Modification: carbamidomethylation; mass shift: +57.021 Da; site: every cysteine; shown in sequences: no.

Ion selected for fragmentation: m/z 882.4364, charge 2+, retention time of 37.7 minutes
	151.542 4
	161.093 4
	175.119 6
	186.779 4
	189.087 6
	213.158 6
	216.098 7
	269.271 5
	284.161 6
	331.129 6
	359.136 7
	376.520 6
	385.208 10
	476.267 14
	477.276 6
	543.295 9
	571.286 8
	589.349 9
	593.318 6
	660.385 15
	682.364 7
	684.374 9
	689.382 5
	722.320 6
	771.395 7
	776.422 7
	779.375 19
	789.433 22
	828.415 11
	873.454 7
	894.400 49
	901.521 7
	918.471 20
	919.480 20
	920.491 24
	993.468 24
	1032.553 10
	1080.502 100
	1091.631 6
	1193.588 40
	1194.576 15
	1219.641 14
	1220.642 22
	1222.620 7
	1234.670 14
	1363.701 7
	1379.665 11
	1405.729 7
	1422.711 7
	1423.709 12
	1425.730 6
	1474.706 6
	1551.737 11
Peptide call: VLGDWISVN[+0.9840]GEVMTSR (secure, 99%)
Modifications: deamidation on N9
Formula: C76H122N20O26S
Calculated mass: 1762.8560 Da
Share of listed intensity explained: 47%
Cleavages seen: 9 of 15
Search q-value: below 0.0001
Protein: Lysine--tRNA ligase (lysS, A0A0D8FV51)
Position in protein: 90-105
Taxon: Ferrimicrobium acidiphilum
Peak assignments:
161.093  int TS-CO
175.119  y1
189.087  int TS
213.158  b2
359.136  int GDW
385.208  b4
543.295  a5
571.286  b5
593.318  y5
684.374  b6
771.395  b7
779.375  y7
894.400  y8
993.468  y9
1080.502  y10
1193.588  y11
1379.665  y12

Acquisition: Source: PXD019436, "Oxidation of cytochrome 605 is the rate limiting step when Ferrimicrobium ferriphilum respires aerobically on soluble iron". Taxon: Ferrimicrobium acidiphilum DSM 19497. Conditions of this sample: strain: DSM 19497; material: cells. enzyme=trypsin. Instrument = Orbitrap Fusion; fragmentation = HCD.